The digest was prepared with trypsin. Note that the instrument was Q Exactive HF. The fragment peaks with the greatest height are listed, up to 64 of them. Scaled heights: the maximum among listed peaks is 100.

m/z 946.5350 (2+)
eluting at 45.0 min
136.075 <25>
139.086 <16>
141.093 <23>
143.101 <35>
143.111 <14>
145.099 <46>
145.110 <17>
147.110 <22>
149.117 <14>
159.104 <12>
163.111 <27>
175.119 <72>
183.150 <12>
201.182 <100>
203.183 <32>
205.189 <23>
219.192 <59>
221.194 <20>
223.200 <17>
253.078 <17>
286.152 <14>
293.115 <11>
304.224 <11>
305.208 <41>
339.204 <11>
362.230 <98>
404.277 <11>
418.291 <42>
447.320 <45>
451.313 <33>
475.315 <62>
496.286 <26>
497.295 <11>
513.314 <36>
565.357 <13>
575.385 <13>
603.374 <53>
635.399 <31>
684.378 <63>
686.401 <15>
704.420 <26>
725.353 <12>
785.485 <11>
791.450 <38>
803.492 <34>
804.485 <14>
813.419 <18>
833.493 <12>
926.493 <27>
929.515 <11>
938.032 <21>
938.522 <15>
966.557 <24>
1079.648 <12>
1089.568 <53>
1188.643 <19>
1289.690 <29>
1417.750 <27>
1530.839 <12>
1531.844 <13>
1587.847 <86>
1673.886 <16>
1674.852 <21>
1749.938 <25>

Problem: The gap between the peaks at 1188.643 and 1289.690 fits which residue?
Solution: The interval measures 101.047 and matches threonine (T), residue mass 101.048.

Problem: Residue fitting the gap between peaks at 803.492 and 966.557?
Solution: The gap is 163.065, which matches tyrosine (Y), residue mass 163.063.

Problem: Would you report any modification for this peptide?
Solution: Yes, the following: an iTRAQ 8-plex tag on the N-terminus.

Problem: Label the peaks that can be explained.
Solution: 175.119 is y1 +R, 513.314 is y4 +PLQ, 684.378 is y6 +GN, 813.419 is y7 +E, 926.493 is y8 +L, 1089.568 is y9 +Y, 1188.643 is y10 +V, 1289.690 is y11 +T, 1417.750 is y12 +Q, 1530.839 is y13 +L, 362.230 is b1 +(+304.21)-G, 475.315 is b2 +L, 603.374 is b3 +Q, 704.420 is b4 +T, 803.492 is b5 +V, 966.557 is b6 +Y, 1079.648 is b7 +L, 286.152 is y2-NH3, 496.286 is y4-NH3, 686.401 is b4-H2O, 785.485 is b5-H2O, 447.320 is a2, 575.385 is a3, 938.032 is precursor-NH3(2+), 339.204 is internal PLQ, 136.075 is imm Y, 1531.844 is y13 13C

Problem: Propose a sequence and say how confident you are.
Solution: (+304.21)-GLQTVYLEGNPLQR
Chance of being right: 99%
Runners-up: none